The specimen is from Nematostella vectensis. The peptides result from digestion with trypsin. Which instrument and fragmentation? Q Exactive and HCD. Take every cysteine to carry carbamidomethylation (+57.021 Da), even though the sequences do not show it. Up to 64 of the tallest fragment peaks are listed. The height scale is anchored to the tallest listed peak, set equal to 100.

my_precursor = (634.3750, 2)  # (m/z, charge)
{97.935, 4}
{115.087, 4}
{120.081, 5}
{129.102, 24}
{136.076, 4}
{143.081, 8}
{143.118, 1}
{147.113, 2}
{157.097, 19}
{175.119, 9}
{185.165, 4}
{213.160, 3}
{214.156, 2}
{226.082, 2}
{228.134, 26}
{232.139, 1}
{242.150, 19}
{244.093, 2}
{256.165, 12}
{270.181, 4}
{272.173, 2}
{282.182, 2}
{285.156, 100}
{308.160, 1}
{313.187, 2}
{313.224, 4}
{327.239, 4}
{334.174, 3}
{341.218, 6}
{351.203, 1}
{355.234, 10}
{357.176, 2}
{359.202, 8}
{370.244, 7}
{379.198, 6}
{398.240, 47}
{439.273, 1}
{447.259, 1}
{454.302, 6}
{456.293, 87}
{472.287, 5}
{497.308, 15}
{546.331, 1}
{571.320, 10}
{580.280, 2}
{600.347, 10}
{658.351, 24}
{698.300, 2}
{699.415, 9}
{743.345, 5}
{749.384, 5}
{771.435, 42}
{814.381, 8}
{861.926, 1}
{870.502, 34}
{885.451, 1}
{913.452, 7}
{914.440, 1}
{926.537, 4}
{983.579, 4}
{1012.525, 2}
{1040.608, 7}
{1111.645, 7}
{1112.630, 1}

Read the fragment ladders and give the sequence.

The precursor ion at m/z 634.3750 carries charge 2+, so its neutral mass is 1266.735 Da.

For the y series, read from the C-terminus and start from water plus a proton (19.018):
y1 175.119: +156.101 = R
y 456.293: +281.174 = an open gap
y 571.320: +115.027 = D
y 658.351: +87.031 = S
y 771.435: +113.084 = L/I
y 870.502: +99.067 = V
y 983.579: +113.077 = L/I
y 1040.608: +57.029 = G
y 1111.645: +71.037 = A
How far from the last y ion to MH+? 156.10 = maybe R, or G + V; order not shown

Start at 1.007 (a proton) and follow the b series from the N-terminus:
b 157.097: +156.090 = maybe R, or G + V; order not shown
b 228.134: +71.037 = A
b 285.156: +57.022 = G
b 398.240: +113.084 = L/I
b 497.308: +99.068 = V

Combined: <156.090>AGLVLSD<281.174>R. These steps give only the mass of each gap. I and L are not distinguished.

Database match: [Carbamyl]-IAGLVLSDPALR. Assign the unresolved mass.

156.090 Da is [Carbamyl]-I, whose residues add up to 156.090.
281.174 Da is PAL, whose residues add up to 281.174.
Peptide mass: 1266.730 Da (calculated).

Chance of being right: 90%
Peak labels:
y_1 +R	175.119
y_4 +PAL	456.293
y_5 +D	571.320
y_6 +S	658.351
y_7 +L	771.435
y_8 +V	870.502
y_9 +L	983.579
y_10 +G	1040.608
y_11 +A	1111.645
b_1 +[Carbamyl]-I	157.097
b_2 +A	228.134
b_3 +G	285.156
b_4 +L	398.240
b_5 +V	497.308
a_1	129.102
a_4	370.244
int. LV-CO	185.165
int. LV	213.160
int. AGL	242.150
int. GLV	270.181
int. PAL	282.182
int. AGLV	341.218